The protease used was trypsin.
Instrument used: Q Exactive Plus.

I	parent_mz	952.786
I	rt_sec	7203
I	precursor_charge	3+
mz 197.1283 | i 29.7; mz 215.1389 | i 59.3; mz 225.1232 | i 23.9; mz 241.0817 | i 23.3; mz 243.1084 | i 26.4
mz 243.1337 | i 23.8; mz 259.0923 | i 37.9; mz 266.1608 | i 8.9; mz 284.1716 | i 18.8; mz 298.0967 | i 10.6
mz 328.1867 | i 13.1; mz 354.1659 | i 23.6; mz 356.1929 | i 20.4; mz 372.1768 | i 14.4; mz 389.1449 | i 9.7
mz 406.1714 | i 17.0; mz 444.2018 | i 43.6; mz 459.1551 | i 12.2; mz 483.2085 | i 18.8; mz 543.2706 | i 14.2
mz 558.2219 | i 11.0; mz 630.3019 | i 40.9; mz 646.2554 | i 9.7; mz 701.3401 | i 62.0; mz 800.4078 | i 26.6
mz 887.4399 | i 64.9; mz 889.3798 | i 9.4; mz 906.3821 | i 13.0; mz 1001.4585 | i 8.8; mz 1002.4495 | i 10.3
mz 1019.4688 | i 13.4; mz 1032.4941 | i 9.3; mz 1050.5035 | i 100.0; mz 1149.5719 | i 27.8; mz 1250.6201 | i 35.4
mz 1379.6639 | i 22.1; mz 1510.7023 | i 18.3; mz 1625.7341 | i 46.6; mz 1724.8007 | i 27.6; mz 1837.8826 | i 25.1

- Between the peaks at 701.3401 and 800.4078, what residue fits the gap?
  Here the gap is 99.0677, a match for valine (V) with its residue mass of 99.0684.

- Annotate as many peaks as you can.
  a2: 215.1389
b2-H2O: 225.1232
internal-EE-H2O: 241.0817
internal-NQ: 243.1084
b2: 243.1337
internal-EE: 259.0923
y2-H2O: 266.1608
y2: 284.1716
internal-C(cam)H: 298.0967
internal-LVD: 328.1867
b3-H2O: 354.1659
internal-NQI: 356.1929
b3: 372.1768
internal-YNQ: 406.1714
y3: 444.2018
b4-H2O: 483.2085
y4: 543.2706
y5: 630.3019
y6: 701.3401
y7: 800.4078
y8: 887.4399
b7: 906.3821
b8-H2O: 1001.4585
b8-NH3: 1002.4495
b8: 1019.4688
y9-H2O: 1032.4941
y9: 1050.5035
y10: 1149.5719
y11: 1250.6201
y12: 1379.6639
y13: 1510.7023
y14: 1625.7341
y15: 1724.8007
y16: 1837.8826

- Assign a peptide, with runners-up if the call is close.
  ELEEYNQILVDMETVYSVASVC(cam)HK [near certain]

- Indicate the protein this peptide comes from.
  Angiotensin-converting enzyme (JEQ12_002624, A0A835ZYJ7), residues 751 to 774 (other genes whose proteins hold it: 1).

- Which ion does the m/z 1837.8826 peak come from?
  That's y16 at m/z 1837.8826, in other words the last 16 residues (LVDMETVYSVASVCHK), charge 1+.

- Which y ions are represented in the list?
  y2, y3, y4, y5, y6, y7, y8, y9, y10, y11, y12, y13, y14, y15 and y16.

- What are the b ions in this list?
  b2, b3, b7 and b8.